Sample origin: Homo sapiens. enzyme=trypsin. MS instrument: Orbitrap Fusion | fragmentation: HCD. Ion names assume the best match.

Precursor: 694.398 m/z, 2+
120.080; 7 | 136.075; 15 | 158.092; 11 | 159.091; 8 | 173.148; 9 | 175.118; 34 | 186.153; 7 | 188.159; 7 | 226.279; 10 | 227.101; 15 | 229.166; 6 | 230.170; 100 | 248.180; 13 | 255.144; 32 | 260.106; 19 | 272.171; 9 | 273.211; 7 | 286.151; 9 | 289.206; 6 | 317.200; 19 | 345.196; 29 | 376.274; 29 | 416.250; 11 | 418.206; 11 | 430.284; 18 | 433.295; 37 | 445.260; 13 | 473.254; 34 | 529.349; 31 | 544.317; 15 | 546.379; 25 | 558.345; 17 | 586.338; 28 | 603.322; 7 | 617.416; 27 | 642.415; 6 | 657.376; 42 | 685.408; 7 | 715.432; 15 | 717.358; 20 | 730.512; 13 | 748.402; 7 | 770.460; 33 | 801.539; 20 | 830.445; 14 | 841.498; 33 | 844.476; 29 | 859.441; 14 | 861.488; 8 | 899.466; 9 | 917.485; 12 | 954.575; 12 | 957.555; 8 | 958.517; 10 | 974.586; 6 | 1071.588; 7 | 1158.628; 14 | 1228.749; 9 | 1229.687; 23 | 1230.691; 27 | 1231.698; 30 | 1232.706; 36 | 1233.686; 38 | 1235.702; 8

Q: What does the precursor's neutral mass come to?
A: 1386.781 Da, i.e. (m/z − 1.00728) × 2.

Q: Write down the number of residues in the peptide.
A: 9 amino acid residues.

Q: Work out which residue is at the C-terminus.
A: Arginine (R).

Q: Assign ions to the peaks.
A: y1 (175.118) | y4 (544.317) | y6 (859.441) | y8 (1071.588) | b1 (317.200) | b2 (430.284) | b3 (529.349) | b4 (715.432) | b5 (844.476) | b6 (957.555) | y1-NH3 (158.092) | y2-NH3 (286.151) | a1 (289.206) | imm. W (159.091) | cleaved tag (230.170)

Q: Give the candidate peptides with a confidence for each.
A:
1) [TMT6plex]-SLVWELQQR - near certain, 99%

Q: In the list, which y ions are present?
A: y1, y4, y6 and y8.

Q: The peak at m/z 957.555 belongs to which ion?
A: m/z 957.555 is identified as b6, representing the first 6 residues (SLVWEL), charge 1+.

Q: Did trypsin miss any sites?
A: It has none.

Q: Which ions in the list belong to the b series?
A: b1, b2, b3, b4, b5 and b6.